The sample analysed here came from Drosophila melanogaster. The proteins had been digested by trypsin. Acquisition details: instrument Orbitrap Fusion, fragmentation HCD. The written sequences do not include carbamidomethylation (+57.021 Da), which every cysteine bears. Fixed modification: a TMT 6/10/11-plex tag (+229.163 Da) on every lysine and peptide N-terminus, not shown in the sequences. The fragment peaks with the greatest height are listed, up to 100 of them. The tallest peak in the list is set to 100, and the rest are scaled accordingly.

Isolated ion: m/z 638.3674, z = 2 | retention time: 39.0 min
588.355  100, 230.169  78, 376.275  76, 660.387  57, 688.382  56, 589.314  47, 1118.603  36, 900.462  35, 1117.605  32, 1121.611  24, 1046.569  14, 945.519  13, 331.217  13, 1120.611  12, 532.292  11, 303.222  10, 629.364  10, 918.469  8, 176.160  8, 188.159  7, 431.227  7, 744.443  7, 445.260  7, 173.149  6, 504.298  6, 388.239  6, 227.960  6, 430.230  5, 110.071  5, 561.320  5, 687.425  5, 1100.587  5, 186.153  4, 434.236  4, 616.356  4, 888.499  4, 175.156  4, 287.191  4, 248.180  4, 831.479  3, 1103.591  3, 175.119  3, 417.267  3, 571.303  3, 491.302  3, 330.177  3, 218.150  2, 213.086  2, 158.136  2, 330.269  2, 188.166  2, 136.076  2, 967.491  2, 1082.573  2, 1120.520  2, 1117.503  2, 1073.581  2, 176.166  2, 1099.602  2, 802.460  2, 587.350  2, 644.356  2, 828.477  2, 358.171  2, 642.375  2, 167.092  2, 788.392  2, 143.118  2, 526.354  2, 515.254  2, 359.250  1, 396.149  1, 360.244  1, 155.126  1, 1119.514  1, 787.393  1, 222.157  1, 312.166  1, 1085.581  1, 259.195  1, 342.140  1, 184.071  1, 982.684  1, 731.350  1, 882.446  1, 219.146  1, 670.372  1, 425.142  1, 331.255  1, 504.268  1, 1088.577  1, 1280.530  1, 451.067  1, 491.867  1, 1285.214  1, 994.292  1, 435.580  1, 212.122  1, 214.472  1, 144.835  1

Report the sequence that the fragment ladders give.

A precursor at m/z 638.3674 with charge 2+ means a neutral mass of 1274.720 Da.

y ladder as read from the C-terminus, with water plus a proton (19.018) as the base:
y1 376.275: +357.257 = K(+229.16)
y2 491.302: +115.027 = D
y3 588.355: +97.053 = P
y4 687.425: +99.070 = V
y5 744.443: +57.018 = G
y6 831.479: +87.036 = S
y7 888.499: +57.020 = G
y8 945.519: +57.020 = G
Intact peptide (MH+) less the final y ion: 330.21 = T with the terminal +229.16

The b-ion series, read from the N-terminus, with a start of 1.007 (one proton):
b1 331.217: +330.210 = T with the terminal +229.16
b2 388.239: +57.022 = G
b3 445.260: +57.021 = G
b4 532.292: +87.032 = S
b5 589.314: +57.022 = G
b6 688.382: +99.068 = V
b8 900.462: +212.080 = perhaps D + P (order unknown)
Mass difference, last b ion to MH+ minus H2O: 357.25 = K(+229.16)

The sequence assigned to this spectrum is TGGSGVPDK, and its computed mass is 1274.724 Da.

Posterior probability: 0.99
Matched peaks: int(PD) (213.086); cleaved tag (230.169); a1 (303.222); b1 (331.217); y1-NH3 (359.250); a2 (360.244); y1 (376.275); b2 (388.239); a3 (417.267); b3 (445.260); y2 (491.302); a4 (504.298); b4 (532.292); a5 (561.320); b5-H2O (571.303); y3 (588.355); b5 (589.314); precursor-H2O++ (629.364); a6 (660.387); b6-H2O (670.372); y4 (687.425); b6 (688.382); y5 (744.443); y6 (831.479); b8-H2O (882.446); y7 (888.499); b8 (900.462); y8 (945.519)